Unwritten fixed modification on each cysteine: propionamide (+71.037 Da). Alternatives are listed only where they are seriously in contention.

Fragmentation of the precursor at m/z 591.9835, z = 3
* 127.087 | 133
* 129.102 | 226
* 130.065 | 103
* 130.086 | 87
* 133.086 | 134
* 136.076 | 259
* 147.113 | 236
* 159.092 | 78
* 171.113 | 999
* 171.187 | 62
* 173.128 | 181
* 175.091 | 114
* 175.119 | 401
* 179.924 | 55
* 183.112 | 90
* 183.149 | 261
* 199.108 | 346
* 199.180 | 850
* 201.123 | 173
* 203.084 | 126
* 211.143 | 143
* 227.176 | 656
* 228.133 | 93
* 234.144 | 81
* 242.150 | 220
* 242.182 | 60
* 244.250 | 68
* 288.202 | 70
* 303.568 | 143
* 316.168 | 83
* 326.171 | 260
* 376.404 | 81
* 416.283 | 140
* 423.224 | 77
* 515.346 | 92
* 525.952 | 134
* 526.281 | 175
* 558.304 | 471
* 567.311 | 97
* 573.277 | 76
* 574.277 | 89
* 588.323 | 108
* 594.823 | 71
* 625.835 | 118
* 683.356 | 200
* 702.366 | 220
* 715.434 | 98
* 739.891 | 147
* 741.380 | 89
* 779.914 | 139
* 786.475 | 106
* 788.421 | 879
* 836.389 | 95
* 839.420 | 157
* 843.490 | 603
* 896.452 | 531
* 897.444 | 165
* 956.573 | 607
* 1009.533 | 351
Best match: TPPLDLQLGHNNWLR
P(correct): 0.99
Lower-ranked matches: none close
Molecular formula: C80H124N24O22
Bonds covered: 12 of 14
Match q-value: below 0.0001
Protein match: Ubiquitin protein ligase E3 component n-recognin 4 (UBR4, A0AAA9TU63)
Species: Bos taurus
Precursor neutral mass: 1772.929 Da
Peaks accounted for:
W immonium: 159.092
a(2): 171.113
y(1): 175.119
b(2): 199.108
y(2): 288.202
int PLD: 326.171
int PPLD: 423.224
y(13)^3+: 525.952
y(13)^3+ M+1: 526.281
y(14)^3+: 558.304
int PLDLQ: 567.311
y(4): 588.323
y(10)^2+: 625.835
y(11)^2+: 683.356
y(5): 702.366
y(12)^2+: 739.891
y(13)-NH3^2+: 779.914
y(13)^2+: 788.421
y(6): 839.420
y(7): 896.452
y(8): 1009.533

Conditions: Sample organism: Bos taurus. Recorded for this sample: strain: German Holstein; material: kidney cortex and medulla; medium: total mixed ration, 15% crude protein. Digestion protease: trypsin. Acquisition instrument: Q Exactive HF.